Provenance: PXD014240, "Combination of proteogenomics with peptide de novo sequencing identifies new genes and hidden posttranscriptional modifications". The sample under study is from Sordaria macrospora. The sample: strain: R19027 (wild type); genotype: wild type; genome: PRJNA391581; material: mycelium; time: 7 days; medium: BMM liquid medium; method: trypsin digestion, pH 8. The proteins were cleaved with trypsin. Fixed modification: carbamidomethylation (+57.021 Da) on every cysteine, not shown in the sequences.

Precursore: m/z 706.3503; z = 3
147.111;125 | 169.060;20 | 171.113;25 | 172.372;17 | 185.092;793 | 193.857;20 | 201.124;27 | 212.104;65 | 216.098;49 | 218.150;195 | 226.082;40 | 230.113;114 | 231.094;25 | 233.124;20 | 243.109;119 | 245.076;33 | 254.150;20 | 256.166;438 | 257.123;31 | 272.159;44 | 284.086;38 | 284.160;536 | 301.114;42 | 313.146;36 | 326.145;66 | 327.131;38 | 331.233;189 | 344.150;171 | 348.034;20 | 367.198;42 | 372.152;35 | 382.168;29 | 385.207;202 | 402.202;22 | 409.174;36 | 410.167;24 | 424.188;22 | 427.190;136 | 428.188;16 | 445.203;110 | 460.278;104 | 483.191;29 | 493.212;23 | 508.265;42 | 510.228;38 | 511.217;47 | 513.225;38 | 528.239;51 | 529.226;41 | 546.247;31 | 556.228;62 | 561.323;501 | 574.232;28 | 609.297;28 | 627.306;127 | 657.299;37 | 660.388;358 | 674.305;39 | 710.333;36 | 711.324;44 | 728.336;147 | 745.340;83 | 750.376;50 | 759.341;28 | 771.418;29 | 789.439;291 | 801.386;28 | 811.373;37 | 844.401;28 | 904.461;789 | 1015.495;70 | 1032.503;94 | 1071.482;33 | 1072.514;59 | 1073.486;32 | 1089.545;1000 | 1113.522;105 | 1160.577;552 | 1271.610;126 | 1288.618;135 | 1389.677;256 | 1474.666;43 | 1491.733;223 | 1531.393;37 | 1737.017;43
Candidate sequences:
  [+42.0106]-AAVTNQTTQAGQDEVTELAK	99%
Modifications: acetylation on the N-terminus; Formula: C87H145N25O36; Monoisotopic mass: 2116.0284 Da; Share of listed intensity explained: 78%; Bond coverage: 17 of 19; Protein: Methyltransferase type 11 domain-containing protein (SMACR_04457, A0A8S9A1M8); Residues the ladder does not order: A1-A2, N5-Q6
Labelled peaks: y1 147.111, AV internal 171.113, b2 185.092, y2-17 201.124, QT-18 internal 212.104, TN internal 216.098, y2 218.150, QT internal 230.113, NQ internal 243.109, DE internal 245.076, a3 256.166, QAG internal 257.123, y5-18^2 272.159, b3 284.160, GQD internal 301.114, y3 331.233, b4-18 367.198, AGQD internal 372.152, b4 385.207, TNQT internal 445.203, y4 460.278, y5 561.323, b6-18 609.297, b6 627.306, y6 660.388, b7-18 710.333, b7-17 711.324, y7-18 771.418, y7 789.439, y15-17^2 801.386, y8 904.461, y9-17 1015.495, y9 1032.503, y10-17 1072.514, y10 1089.545, y11 1160.577, y12-17 1271.610, y12 1288.618, y13 1389.677